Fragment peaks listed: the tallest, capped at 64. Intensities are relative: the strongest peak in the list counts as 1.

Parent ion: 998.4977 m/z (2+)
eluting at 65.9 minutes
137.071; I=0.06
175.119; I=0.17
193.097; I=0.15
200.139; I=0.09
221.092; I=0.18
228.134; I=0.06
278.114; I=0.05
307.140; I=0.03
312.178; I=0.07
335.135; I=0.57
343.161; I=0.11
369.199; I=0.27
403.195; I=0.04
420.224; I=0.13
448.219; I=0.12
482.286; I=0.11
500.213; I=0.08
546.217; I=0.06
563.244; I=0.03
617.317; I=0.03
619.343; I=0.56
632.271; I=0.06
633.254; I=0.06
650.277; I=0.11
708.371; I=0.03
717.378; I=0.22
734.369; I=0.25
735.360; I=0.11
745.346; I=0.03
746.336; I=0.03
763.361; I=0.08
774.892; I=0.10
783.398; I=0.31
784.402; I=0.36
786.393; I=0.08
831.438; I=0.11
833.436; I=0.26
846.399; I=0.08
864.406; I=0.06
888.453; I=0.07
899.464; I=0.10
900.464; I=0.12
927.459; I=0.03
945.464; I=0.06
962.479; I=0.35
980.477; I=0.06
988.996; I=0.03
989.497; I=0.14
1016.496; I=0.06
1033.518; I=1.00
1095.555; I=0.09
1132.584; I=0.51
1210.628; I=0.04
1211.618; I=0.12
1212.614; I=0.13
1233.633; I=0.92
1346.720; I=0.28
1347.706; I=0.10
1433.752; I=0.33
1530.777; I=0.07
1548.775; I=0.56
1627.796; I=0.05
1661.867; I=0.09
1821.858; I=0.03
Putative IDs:
1. GYNIDSLTVAEVDHLGHR (0.99)
Modified residues: none
Chemical formula: C86H134N26O29
Calculated monoisotopic mass: 1994.9810 Da
Protein: Acetolactate synthase small subunit (Pden_2170, A1B418)
Location: 53-70
Neutral mass: 1994.981 Da
Residues whose order the peaks leave open: G1-Y2
Peak annotations: y9 (1033.518); y11 (1233.633); b3 (335.135); y5 (619.343); y14 (1548.775); y10 (1132.584); y8 (962.479); y13 (1433.752); y12 (1346.720); y3 (369.199); y7 (833.436); y6 (734.369); y13 2+ (717.378); b2 (221.092); y1 (175.119); a2 (193.097); prec-H2O 2+ (989.497); a4 (420.224); b4 (448.219); NID internal (343.161); y15 2+ (831.438); y4 (482.286); b6 (650.277); y14 2+ (774.892); y15 (1661.867); NI-CO internal (200.139); b7 (763.361); b8-H2O (846.399); y2 (312.178); y16 2+ (888.453); y14-H2O (1530.777); NI internal (228.134); b8 (864.406); b9-H2O (945.464); b5-NH3 (546.217); b6-H2O (632.271); b10-H2O (1016.496); b6-NH3 (633.254); YN internal (278.114); b15 (1627.796); b5 (563.244); a3 (307.140); b7-H2O (745.346); y13-H2O 2+ (708.371); y11 2+ (617.317); b7-NH3 (746.336)

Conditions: The sample derives from Paracoccus denitrificans SD1. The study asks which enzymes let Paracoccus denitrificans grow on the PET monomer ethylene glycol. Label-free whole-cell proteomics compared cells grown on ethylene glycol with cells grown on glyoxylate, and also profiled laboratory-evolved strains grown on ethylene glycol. Conditions of this sample: material: cells. Enzyme used for proteolysis: trypsin. Fragmentation: HCD; instrument: Orbitrap Exploris 480.